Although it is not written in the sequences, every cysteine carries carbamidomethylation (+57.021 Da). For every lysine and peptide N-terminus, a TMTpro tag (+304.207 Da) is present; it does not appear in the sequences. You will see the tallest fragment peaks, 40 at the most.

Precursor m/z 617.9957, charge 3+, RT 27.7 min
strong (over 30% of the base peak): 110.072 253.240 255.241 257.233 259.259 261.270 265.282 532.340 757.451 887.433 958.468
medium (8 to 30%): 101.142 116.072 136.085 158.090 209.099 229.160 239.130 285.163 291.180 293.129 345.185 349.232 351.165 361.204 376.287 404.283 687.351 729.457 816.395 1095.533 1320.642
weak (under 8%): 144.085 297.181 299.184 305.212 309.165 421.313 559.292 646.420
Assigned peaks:
- H immonium, 110.072
- y8, 958.468
- b2, 532.340
- y7, 887.433
- b4, 757.451
- b1, 404.283
- y9, 1095.533
- y6, 816.395
- y5, 687.351
- y11, 1320.642
- a1, 376.287
- a4, 729.457
- y1-NH3, 158.090
- y4, 559.292
- cleaved tag, 305.212
Rank 1: VQPQHAAEQQQQR, 0.99
Modifications: only the fixed ones
Formula: C71[13C]7H127N25[15N]2O25
Error: -1.0 ppm
Bond coverage: 8 of 12
Observed mass: 1850.965 Da

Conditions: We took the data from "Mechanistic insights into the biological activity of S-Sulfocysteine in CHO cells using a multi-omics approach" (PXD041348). Material from Cricetulus griseus was analysed. Conditions of this sample: run type: fraction series; strain: CHO-K1 GS; material: cells; extract: tryptic peptides, high pH reversed-phase fraction; fraction: fraction 2. Peptides were produced with trypsin as the protease. Acquisition instrument: timsTOF Pro.